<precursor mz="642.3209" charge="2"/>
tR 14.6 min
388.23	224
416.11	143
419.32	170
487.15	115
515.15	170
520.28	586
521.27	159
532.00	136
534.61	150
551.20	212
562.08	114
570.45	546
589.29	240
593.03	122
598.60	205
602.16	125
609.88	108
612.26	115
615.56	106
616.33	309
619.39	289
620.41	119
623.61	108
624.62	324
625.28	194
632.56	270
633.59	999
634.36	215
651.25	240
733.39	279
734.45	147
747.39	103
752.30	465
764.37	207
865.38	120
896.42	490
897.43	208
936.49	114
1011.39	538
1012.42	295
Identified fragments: y4 = 419.32; y5 = 520.28; y6 = 619.39; y7 = 733.39; y8 = 896.42; y9 = 1011.39; y10 2+ = 570.45; b4 = 388.23; b5 = 551.20; b7 = 764.37; b8 = 865.38; b9 = 936.49; b7-NH3 = 747.39; p-H2O 2+ = 633.59; y5 M+1 = 521.27; y6 M+1 = 620.41; y7 M+1 = 734.45; y8 M+1 = 897.43; y9 M+1 = 1012.42
Assignment: SGKDYNVTANSK, 0.99
Modified residues: none
Formula: C53H86N16O21
Share of listed intensity explained: 59%
Cleavages seen: 8 of 11
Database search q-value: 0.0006
Peptide ends: one end was not made by the enzyme
Stretches of unproven order: S1-G2, N10-K12

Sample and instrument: The biological source of the sample is Homo sapiens. Protease used: trypsin. MS instrument: LTQ Orbitrap Velos | fragmentation: CID. Fragments were measured at unit resolution, so match them within 0.5 m/z.